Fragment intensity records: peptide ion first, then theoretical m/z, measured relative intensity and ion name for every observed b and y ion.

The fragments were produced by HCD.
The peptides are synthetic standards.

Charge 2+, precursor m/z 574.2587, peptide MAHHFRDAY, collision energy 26
182.081	2	y1
203.085	2	b2
253.118	1	y2
340.144	32	b3
390.690	2	b6^2
404.690	9	y6^2
448.203	14	b7^2
473.220	100	y7^2
477.203	9	b4
483.722	25	b8^2
508.738	15	y8^2
524.246	7	y4
624.271	4	b5
671.315	27	y5
780.372	1	b6
808.374	51	y6
895.399	1	b7
945.433	7	y7
966.436	1	b8
1016.470	3	y8

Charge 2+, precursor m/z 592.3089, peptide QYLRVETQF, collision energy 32
166.086	100	y1
292.129	13	b2
294.145	14	y2
395.193	4	y3
405.213	7	b3
509.769	15	b8^2
561.314	19	b4
660.383	7	b5
779.405	24	y6
789.425	58	b6
890.473	63	b7
892.489	86	y7
1018.532	38	b8
1055.552	23	y8

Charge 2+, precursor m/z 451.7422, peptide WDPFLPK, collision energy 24
147.113	2	y1
244.166	34	y2
301.189	20	y5^2
302.114	26	b2
357.250	5	y3
399.166	1	b3
504.318	5	y4
546.235	1	b4
601.371	100	y5
659.319	2	b5
716.398	21	y6

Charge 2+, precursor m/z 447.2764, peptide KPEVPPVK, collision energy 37
147.113	23	y1
226.155	6	b2
246.181	4	y2
276.163	4	b5^2
343.234	13	y3
355.198	2	b3
383.229	10	y7^2
440.287	100	y4
454.266	45	b4
539.355	12	y5
551.319	20	b5
648.372	2	b6
668.398	6	y6
747.440	4	b7
765.451	24	y7

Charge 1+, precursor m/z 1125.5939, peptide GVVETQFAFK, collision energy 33
256.166	68	b3
294.181	46	y2
365.218	82	y3
385.208	95	b4
486.256	65	b5
512.287	100	y4
741.393	80	y6
761.383	49	b7

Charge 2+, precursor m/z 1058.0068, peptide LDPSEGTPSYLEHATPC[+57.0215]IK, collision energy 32
147.113	3	y1
229.118	4	b2
260.197	4	y2
413.203	2	b4
420.228	8	y3
517.280	100	y4
542.246	9	b5
599.267	5	b6
618.328	25	y5
689.365	18	y6
700.315	41	b7
708.353	24	y12^2
758.877	8	y13^2
787.388	4	y14^2
826.424	29	y7
851.909	4	y15^2
943.951	78	y17^2
955.467	17	y8
1068.551	12	y9
1231.614	8	y10
1318.646	4	y11
1415.699	70	y12
1573.768	12	y14

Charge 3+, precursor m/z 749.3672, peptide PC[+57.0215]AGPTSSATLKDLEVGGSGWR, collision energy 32
175.119	17	y1
258.091	74	b2
329.128	27	b3
386.149	20	b4
505.252	7	y4
562.273	12	y5
602.309	9	y11^2
619.295	72	y6
643.806	25	b13^2
700.348	7	b14^2
718.363	58	y7
829.351	9	b9
831.926	10	y16^2
847.406	54	y8
871.425	14	b18^2
882.450	14	y17^2
930.976	30	y18^2
959.487	47	y19^2
960.490	63	y9
995.005	44	y20^2
1043.483	11	b11
1075.021	29	y21^2
1075.517	100	y10
1203.612	44	y11
1316.696	11	y12
1417.743	12	y13

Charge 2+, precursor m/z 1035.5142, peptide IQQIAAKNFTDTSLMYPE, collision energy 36
148.060	3	y1
242.150	27	b2
245.113	100	y2
370.208	24	b3
408.177	11	y3
483.293	6	b4
554.330	3	b5
615.828	2	b11^2
625.367	4	b6
867.505	1	b8
1115.621	2	b10

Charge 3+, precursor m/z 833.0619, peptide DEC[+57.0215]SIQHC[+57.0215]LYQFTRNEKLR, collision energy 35
175.119	66	y1
245.077	62	b2
288.203	6	y2
405.107	35	b3
416.298	22	y3
458.770	2	y7^2
492.139	14	b4
532.304	5	y8^2
545.341	2	y4
596.333	11	y9^2
605.224	3	b5
659.383	7	y5
677.865	19	y10^2
733.282	2	b6
734.407	23	y11^2
814.422	72	y12^2
870.341	3	b7
882.952	100	y13^2
946.981	72	y14^2
1003.523	23	y15^2
1047.039	32	y16^2
1127.054	14	y17^2

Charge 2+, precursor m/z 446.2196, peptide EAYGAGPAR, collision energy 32
175.119	10	y1
200.619	2	y4^2
201.087	15	b2
236.137	1	y5^2
246.156	1	y2
264.648	1	y6^2
343.209	11	y3
346.180	3	y7^2
364.150	1	b3
400.230	60	y4
421.172	1	b4
471.267	35	y5
528.289	100	y6
691.352	39	y7
762.389	4	y8

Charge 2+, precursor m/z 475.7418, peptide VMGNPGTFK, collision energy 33
147.113	12	y1
231.116	14	b2
275.155	2	y5^2
288.138	4	b3
294.181	12	y2
395.229	9	y3
452.250	5	y4
549.303	100	y5
556.255	4	b6
663.346	8	y6
720.367	94	y7
851.408	48	y8

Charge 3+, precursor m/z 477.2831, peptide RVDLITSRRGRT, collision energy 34
120.066	5	y1
276.167	2	y2
333.188	3	y3
366.715	1	y6^2
371.204	40	b3
471.280	100	b8^2
484.288	22	b4
489.289	1	y4
530.323	7	y9^2
549.331	5	b9^2
577.841	6	b10^2
587.836	3	y10^2
597.372	5	b5
637.370	3	y11^2
655.892	3	b11^2
785.452	2	b7